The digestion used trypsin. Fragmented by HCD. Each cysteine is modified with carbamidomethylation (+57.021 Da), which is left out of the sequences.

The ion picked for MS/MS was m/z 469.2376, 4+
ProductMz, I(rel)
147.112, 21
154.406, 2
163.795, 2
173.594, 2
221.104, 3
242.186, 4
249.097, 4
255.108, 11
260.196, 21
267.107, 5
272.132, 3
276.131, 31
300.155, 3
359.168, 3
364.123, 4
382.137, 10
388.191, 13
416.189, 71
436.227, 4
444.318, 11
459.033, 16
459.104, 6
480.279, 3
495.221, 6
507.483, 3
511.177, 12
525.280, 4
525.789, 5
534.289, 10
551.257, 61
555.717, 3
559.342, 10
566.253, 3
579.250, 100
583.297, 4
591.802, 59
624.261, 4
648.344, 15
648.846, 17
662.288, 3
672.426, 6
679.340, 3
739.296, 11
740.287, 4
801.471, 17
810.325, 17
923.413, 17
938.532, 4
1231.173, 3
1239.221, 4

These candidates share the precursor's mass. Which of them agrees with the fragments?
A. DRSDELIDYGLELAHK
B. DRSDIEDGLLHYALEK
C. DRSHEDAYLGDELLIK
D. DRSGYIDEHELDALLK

D, which is DRSGYIDEHELDALLK. Counting the matched b and y ions gives 3 for A, 3 for B, 5 for C and 14 for D.

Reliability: secure
Ions assigned: y1 147.112 | y2-H2O 242.186 | int EH-H2O 249.097 | b2-NH3 255.108 | y2 260.196 | int EH 267.107 | b2 272.132 | int LDA 300.155 | b3 359.168 | int DEH-H2O 364.123 | int DEH 382.137 | a4 388.191 | b4 416.189 | y4 444.318 | int IDEH 495.221 | int DEHE 511.177 | y9-H2O++ 525.280 | y9++ 534.289 | a5 551.257 | y5 559.342 | b5 579.250 | y10-NH3++ 583.297 | y10++ 591.802 | y11++ 648.344 | y11++ M+1 648.846 | y6 672.426 | y7 801.471 | y8 938.532